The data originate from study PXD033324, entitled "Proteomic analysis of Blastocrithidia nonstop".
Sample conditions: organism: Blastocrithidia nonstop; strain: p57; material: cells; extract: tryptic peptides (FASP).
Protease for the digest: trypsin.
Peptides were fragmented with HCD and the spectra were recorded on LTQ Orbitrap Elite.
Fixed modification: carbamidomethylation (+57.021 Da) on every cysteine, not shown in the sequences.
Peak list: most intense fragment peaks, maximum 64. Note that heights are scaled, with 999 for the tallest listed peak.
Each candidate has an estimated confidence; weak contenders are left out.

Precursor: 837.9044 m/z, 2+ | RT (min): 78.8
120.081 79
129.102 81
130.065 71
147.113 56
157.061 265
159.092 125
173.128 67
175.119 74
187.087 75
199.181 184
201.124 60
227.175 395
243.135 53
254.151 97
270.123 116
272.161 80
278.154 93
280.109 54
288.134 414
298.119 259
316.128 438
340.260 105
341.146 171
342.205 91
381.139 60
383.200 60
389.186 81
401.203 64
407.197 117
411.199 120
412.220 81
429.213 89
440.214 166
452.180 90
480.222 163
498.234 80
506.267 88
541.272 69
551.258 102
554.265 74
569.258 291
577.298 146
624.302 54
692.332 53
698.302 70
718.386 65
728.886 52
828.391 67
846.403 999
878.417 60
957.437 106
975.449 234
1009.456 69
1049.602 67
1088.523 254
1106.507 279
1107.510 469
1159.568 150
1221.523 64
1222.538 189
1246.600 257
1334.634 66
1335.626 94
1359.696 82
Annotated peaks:
- y1, 147.113
- y2, 278.154
- y3, 407.197
- y4, 506.267
- y5, 577.298
- y6, 692.332
- y8, 846.403
- y9, 975.449
- y10, 1088.523
- y11, 1159.568
- y12, 1246.600
- y13, 1359.696
- b2, 316.128
- b3, 429.213
- y1-H2O, 129.102
- y3-H2O, 389.186
- y8-H2O, 828.391
- y9-H2O, 957.437
- b2-H2O, 298.119
- b3-H2O, 411.199
- b4-H2O, 498.234
- a2, 288.134
- internal-IS-CO, 173.128
- internal-IS, 201.124
- internal-LE, 243.135
- internal-ISA-H2O, 254.151
- internal-ISA, 272.161
- internal-PGDA, 341.146
- internal-SALE, 401.203
- internal-PGDAV, 440.214
- internal-PGDAVE, 569.258
- imm W, 159.092
ID: EWISALEPGDAVEMK, 0.99
PTMs: none | Calculated mass: 1673.7971 Da | Mass error: -1.7 ppm | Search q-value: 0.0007 | Neutral mass: 1673.794 Da